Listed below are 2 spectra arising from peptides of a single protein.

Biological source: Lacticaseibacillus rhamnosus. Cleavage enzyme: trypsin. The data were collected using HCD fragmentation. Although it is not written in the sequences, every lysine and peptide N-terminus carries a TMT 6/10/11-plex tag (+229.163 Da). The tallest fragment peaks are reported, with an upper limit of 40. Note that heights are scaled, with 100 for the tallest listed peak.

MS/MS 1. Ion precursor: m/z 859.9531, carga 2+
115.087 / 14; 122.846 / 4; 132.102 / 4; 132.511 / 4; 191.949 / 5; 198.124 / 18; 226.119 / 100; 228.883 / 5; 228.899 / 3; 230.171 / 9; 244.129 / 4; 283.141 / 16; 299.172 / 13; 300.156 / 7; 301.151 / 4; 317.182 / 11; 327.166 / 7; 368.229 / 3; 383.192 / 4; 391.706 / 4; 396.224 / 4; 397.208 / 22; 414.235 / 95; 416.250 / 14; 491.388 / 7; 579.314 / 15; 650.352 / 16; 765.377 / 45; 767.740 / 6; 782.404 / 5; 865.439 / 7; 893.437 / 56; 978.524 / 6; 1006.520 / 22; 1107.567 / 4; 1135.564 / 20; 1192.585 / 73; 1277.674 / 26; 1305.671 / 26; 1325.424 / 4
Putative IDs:
1. WYADQIEGLPQGL - confident, 99%
Fragment annotation: [(132.102, "y1"), (198.124, "internal PQ-CO"), (226.119, "internal PQ"), (230.171, "whole tag"), (283.141, "internal PQG"), (299.172, "y3-H2O"), (300.156, "y3-NH3"), (317.182, "y3"), (396.224, "y4-H2O"), (397.208, "y4-NH3"), (414.235, "y4"), (416.250, "b1"), (579.314, "b2"), (650.352, "b3"), (765.377, "b4"), (865.439, "a5"), (893.437, "b5"), (978.524, "a6"), (1006.520, "b6"), (1107.567, "a7"), (1135.564, "b7"), (1192.585, "b8"), (1277.674, "a9"), (1305.671, "b9")]

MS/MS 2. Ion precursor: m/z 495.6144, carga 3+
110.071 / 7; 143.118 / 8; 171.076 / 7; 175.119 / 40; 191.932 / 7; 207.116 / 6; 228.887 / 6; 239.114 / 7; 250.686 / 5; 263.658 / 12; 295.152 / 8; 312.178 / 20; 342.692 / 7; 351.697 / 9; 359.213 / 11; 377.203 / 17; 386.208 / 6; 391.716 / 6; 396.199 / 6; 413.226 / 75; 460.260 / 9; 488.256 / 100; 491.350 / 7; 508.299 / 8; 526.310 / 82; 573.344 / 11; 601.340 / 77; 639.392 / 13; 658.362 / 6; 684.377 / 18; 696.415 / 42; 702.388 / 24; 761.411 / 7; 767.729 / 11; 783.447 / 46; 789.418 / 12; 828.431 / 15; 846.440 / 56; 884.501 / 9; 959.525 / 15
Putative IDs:
1. EELTSGLLTHR - confident, 99%
Fragment annotation: [(110.071, "imm. H"), (175.119, "y1"), (207.116, "y3²⁺"), (239.114, "internal TH"), (263.658, "y4²⁺"), (295.152, "y2-NH3"), (312.178, "y2"), (359.213, "b1"), (396.199, "y3-NH3"), (413.226, "y3"), (460.260, "a2"), (488.256, "b2"), (508.299, "y4-H2O"), (526.310, "y4"), (573.344, "a3"), (601.340, "b3"), (639.392, "y5"), (684.377, "b4-H2O"), (696.415, "y6"), (702.388, "b4"), (783.447, "y7"), (789.418, "b5"), (828.431, "b6-H2O"), (846.440, "b6"), (884.501, "y8"), (959.525, "b7")]

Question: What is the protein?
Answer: Uncharacterized protein (BWR10_12865, A0A0E3CPC0).

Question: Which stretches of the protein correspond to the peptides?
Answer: EELTSGLLTHR (64-74), WYADQIEGLPQGL (102-114).

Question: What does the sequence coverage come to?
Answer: 24 out of 114 residues (21%).